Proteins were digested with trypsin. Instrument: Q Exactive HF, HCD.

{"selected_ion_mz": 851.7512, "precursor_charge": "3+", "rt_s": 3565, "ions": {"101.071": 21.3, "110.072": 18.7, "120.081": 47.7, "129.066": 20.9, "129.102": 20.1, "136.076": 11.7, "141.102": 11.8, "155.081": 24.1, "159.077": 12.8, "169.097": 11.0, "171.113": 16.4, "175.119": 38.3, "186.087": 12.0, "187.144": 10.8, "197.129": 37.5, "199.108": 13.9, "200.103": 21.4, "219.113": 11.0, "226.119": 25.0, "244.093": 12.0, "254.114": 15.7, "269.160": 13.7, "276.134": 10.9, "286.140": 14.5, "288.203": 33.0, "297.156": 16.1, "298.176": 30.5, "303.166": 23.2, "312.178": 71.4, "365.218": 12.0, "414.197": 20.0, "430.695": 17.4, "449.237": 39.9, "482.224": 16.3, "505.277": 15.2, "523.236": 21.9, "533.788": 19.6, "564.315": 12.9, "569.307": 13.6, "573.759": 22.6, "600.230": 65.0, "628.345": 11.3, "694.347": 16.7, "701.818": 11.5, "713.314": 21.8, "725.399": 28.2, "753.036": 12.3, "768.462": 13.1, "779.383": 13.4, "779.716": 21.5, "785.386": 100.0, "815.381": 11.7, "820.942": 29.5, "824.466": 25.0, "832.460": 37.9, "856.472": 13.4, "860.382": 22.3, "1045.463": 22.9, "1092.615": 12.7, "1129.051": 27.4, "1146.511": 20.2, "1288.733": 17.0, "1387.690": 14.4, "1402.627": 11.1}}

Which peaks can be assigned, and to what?
175.12 [y1] | 312.18 [y2] | 449.24 [y3] | 600.23 [y4] | 713.31 [y5] | 860.38 [y6] | 430.70 [y6^2] | 1045.46 [y8] | 523.24 [y8^2] | 1146.51 [y9] | 573.76 [y9^2] | 1402.63 [y13] | 701.82 [y13^2] | 815.38 [y15^2] | 1129.05 [y21^2] | 785.39 [y22^3] | 129.07 [b2] | 200.10 [b3] | 297.16 [b4] | 564.32 [b7] | 101.07 [a2] | 269.16 [a4] | 141.10 [int. AP-CO] | 155.08 [int. PG] | 159.08 [int. TG] | 169.10 [int. AP] | 171.11 [int. GL] | 186.09 [int. QG] | 226.12 [int. GAP] | 276.13 [int. QF] | 365.22 [int. PPGL] | 628.35 [int. PGLFNV] | 110.07 [Imm-H] | 120.08 [Imm-F]

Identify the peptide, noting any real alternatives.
{"AGAPPGLFNVVQGGAATGQFLC(+47.98)HHR": "very likely, 90%"}